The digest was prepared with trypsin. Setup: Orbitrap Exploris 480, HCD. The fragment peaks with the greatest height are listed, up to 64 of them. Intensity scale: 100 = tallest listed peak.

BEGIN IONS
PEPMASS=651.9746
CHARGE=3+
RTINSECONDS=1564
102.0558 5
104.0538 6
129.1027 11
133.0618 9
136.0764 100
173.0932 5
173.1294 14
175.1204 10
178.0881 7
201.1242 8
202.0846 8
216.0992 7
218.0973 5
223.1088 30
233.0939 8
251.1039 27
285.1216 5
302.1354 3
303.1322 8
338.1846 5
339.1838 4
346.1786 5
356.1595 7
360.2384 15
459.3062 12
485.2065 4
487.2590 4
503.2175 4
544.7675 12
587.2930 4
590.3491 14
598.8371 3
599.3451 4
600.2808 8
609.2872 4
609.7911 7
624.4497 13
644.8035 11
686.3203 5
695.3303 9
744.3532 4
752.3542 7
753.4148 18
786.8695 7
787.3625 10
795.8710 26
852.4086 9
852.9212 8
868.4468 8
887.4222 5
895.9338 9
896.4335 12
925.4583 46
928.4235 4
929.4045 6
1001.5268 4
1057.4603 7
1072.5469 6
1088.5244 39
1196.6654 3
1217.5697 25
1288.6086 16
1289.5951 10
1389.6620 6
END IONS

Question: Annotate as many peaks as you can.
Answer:
| m/z | ion |
|---|---|
| 175.1204 | y1 |
| 360.2384 | y3 |
| 459.3062 | y4 |
| 590.3491 | y5 |
| 753.4148 | y6 |
| 868.4468 | y7 |
| 925.4583 | y8 |
| 1088.5244 | y9 |
| 544.7675 | y9++ |
| 1217.5697 | y10 |
| 609.2872 | y10++ |
| 1288.6086 | y11 |
| 644.8035 | y11++ |
| 1389.6620 | y12 |
| 695.3303 | y12++ |
| 752.3542 | y13++ |
| 795.8710 | y14++ |
| 852.4086 | y15++ |
| 895.9338 | y16++ |
| 251.1039 | b2 |
| 600.2808 | y10-H2O++ |
| 686.3203 | y12-H2O++ |
| 786.8695 | y14-H2O++ |
| 787.3625 | y14-NH3++ |
| 887.4222 | y16-NH3++ |
| 233.0939 | b2-H2O |
| 346.1786 | b3-H2O |
| 223.1088 | a2 |
| 173.0932 | internal TA |
| 173.1294 | internal SI-CO |
| 201.1242 | internal SI |
| 202.0846 | internal SN |
| 216.0992 | internal NT |
| 285.1216 | internal SNT-H2O |
| 302.1354 | internal TAE |
| 303.1322 | internal SNT |
| 102.0558 | Imm-E |
| 104.0538 | Imm-M |
| 136.0764 | Imm-Y |
| 896.4335 | y16++ isotope |

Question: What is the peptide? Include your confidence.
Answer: YSISNTAEYGDYMVGKR
Probability: 99%

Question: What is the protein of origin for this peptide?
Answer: Ketol-acid reductoisomerase (NADP(+)) (ilvC, A0A6N7IMV0, Desulfofundulus thermobenzoicus), residues 249 to 265 (not unique: other genes encoding it, 1).